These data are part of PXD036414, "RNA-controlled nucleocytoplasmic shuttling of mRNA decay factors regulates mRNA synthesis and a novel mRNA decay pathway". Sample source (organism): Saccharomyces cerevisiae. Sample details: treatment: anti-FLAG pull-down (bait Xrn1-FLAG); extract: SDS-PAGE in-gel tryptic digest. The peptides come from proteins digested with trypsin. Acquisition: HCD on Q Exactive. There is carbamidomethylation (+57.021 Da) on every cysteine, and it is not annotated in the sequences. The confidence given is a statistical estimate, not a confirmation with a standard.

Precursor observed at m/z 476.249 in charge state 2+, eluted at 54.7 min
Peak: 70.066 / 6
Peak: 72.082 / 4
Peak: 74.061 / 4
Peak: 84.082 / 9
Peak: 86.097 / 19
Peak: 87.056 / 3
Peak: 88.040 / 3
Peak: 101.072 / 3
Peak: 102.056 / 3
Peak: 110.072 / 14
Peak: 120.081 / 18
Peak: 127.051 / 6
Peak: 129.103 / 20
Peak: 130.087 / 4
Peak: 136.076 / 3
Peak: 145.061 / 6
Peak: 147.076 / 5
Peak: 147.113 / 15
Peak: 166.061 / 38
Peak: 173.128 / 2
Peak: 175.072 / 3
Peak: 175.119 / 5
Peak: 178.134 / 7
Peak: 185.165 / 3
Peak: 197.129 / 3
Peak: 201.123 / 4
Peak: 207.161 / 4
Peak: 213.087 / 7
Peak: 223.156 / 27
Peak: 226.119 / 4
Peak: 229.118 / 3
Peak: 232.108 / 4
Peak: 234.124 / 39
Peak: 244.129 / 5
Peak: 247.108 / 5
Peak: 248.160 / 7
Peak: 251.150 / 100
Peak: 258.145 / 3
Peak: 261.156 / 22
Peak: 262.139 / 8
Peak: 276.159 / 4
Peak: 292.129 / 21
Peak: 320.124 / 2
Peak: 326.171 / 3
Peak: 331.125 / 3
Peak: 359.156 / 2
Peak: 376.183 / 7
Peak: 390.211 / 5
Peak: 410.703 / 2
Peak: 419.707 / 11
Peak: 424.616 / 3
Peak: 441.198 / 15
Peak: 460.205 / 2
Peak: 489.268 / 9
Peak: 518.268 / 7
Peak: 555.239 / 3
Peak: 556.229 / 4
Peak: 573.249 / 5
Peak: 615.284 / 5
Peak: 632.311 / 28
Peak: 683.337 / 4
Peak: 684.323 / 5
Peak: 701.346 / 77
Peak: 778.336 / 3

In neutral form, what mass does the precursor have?
A neutral mass of 950.483 Da follows from (m/z − 1.00728) × 2.

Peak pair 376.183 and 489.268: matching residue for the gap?
Observed difference: 113.085. Matching residue: leucine or isoleucine (L/I). Residue mass: 113.084.

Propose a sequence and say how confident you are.
LHPDIDNK (confidence 99%)

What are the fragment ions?
70.07: immonium P, 84.08: immonium K-NH3, 86.10: immonium L/I, 87.06: immonium N, 88.04: immonium D, 110.07: immonium H, 129.10: y1-H2O, 130.09: y1-NH3, 147.11: y1, 201.12: internal DI-CO, 213.09: internal PD, 223.16: a2, 229.12: internal DI, 244.13: y2-NH3, 251.15: b2, 261.16: y2, 326.17: internal PDI, 359.16: y3-NH3, 376.18: y3, 410.70: y7-H2O^2, 419.71: y7^2, 441.20: internal PDID, 489.27: y4, 555.24: internal PDIDN, 683.34: y6-H2O, 684.32: y6-NH3, 701.35: y6

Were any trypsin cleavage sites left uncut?
None were missed.

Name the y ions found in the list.
y1, y2, y3, y4, y6 and y7.

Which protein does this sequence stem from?
Polyadenylate-binding protein, cytoplasmic and nuclear (PAB1, P04147), residues 133 to 140.